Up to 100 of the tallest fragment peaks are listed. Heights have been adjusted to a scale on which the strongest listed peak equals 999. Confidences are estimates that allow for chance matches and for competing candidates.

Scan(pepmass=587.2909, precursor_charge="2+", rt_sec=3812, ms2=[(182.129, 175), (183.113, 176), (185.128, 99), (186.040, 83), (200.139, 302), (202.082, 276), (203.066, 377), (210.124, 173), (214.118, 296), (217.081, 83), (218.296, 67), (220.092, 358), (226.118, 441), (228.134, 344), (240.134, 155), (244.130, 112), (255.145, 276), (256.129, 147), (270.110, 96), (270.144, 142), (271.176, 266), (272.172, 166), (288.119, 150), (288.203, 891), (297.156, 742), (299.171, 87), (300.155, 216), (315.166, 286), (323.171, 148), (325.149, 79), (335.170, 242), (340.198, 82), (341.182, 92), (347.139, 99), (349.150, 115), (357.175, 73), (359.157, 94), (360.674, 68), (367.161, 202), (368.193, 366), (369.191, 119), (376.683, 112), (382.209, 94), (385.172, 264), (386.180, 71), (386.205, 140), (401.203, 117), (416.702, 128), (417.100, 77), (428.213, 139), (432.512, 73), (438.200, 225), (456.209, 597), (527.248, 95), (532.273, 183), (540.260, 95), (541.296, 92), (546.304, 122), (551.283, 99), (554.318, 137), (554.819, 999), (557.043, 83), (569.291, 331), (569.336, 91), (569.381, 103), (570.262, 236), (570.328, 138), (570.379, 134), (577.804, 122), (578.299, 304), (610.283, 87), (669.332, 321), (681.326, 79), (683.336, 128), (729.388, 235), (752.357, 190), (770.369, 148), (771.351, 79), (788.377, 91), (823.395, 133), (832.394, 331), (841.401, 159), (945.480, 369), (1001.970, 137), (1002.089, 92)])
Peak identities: y2 = 220.09, y8 = 788.38, b3 = 214.12, b4 = 315.17, b5 = 386.21, b9 = 770.37, b10 = 841.40, y2-H2O = 202.08, y2-NH3 = 203.07, y8-NH3 = 771.35, b4-H2O = 297.16, b5-H2O = 368.19, b9-H2O = 752.36, b10-H2O = 823.40, internal AAT-H2O = 226.12, internal APA = 240.13, internal AAT = 244.13, internal PAS = 256.13, internal ASE-H2O = 270.11, internal TAP = 270.14, internal ASE = 288.12, internal ALN = 299.17, internal ATAP = 341.18, internal ASEA = 359.16, internal PASE = 385.17, internal SEAL = 401.20, internal EALN = 428.21, internal PASEA = 456.21, internal PASEAL = 569.29
Assignment: AAATAPASEALNS
Posterior probability: 0.99
Molecular formula: C48H80N14O20
Precursor error: -0.1 ppm
Bonds covered: 6 of 12
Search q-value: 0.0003
Protein: Citramalate synthase (leuA-1, Q8KES0)
Order taken from the database: P6-E9, N12-S13

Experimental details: Sample species: Chlorobaculum tepidum TLS. Digestion: trypsin. How were the ions fragmented? By HCD.